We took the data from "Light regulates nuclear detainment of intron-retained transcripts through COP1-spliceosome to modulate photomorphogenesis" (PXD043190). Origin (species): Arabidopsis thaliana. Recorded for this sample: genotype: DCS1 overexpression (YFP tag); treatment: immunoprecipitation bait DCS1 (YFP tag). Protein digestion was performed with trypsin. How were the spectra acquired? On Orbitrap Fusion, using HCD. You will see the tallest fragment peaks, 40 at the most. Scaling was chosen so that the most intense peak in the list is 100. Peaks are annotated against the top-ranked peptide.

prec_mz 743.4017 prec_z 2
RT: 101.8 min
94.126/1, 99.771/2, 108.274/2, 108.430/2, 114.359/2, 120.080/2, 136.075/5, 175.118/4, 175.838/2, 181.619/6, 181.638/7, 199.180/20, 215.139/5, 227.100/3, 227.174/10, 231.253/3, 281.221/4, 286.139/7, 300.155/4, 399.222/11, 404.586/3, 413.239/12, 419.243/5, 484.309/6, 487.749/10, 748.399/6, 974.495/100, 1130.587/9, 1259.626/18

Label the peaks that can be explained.
175.118  y(1)
419.243  y(3)
748.399  y(6)
974.495  y(8)
487.749  y(8)++
1130.587  y(10)
1259.626  y(11)
227.174  b(2)
413.239  b(4)
199.180  a(2)
215.139  internal TL
227.100  internal PE
286.139  internal EGV
300.155  internal IEG
399.222  internal IEGV

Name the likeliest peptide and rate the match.
LIEGVPETLDMLR
Reliability: very strong

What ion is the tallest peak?
The peak at m/z 974.495 is assigned to y(8), which represents the last 8 residues (PETLDMLR), charge 1+.

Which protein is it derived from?
Phosphoglycolate phosphatase 1B, chloroplastic (PGLP1B, P0DKC4), residues 96 to 108; number of other genes with the same peptide: 2.

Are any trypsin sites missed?
None were missed.

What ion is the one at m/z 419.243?
Assignment for m/z 419.243: y(3), i.e. the last 3 residues (MLR), charge 1+.